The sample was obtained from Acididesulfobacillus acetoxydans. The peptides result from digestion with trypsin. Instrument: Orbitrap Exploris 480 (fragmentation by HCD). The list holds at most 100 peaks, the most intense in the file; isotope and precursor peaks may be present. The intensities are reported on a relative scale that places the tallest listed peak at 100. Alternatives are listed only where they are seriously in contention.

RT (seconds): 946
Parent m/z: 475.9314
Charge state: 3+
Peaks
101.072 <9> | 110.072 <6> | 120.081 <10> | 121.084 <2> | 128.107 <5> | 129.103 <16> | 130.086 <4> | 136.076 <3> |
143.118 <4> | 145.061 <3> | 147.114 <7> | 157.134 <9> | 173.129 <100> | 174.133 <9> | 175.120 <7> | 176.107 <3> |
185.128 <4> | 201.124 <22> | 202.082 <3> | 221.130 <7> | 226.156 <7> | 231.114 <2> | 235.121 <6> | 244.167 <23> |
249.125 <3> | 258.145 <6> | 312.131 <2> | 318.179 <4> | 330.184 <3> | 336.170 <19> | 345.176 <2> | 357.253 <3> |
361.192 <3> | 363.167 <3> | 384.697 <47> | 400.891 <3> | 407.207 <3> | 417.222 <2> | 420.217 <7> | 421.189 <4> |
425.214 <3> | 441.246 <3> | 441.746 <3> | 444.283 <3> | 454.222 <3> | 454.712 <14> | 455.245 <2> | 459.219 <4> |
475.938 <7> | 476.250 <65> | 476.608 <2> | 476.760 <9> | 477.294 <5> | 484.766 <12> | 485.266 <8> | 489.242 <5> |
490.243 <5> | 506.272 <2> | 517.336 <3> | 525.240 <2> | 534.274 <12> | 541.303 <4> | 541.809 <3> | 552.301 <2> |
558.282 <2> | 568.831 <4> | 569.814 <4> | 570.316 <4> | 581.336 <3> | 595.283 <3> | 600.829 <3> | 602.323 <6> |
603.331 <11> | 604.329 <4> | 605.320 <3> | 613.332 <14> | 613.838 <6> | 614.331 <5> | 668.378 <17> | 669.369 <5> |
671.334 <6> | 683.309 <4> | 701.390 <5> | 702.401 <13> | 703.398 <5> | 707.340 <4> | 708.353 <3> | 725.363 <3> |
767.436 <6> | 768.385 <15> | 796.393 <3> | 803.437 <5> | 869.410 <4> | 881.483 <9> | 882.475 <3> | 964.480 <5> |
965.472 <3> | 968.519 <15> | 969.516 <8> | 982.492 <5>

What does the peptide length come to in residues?
14 amino acid residues.

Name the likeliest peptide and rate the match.
1. TVSGLSNVSHSLPK - 99%

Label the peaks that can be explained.
110.072 imm. H
129.103 y1-18
130.086 y1-17
145.061 internal SG
147.114 y1
173.129 a2
174.133 a2 isotope
201.124 b2
202.082 internal SN
226.156 y2-18
244.167 y2
258.145 internal SGL
312.131 internal SHS
345.176 b4
357.253 y3
425.214 internal SHSL
441.246 y8^2
441.746 y8^2 isotope
444.283 y4
484.766 y9^2
485.266 y9^2 isotope
541.303 y10^2
541.809 y10^2 isotope
569.814 y11^2
570.316 y11^2 isotope
581.336 y5
613.332 y12^2
613.838 y12^2 isotope
668.378 y6
767.436 y7
881.483 y8
964.480 b10-18
968.519 y9
969.516 y9 isotope
982.492 b10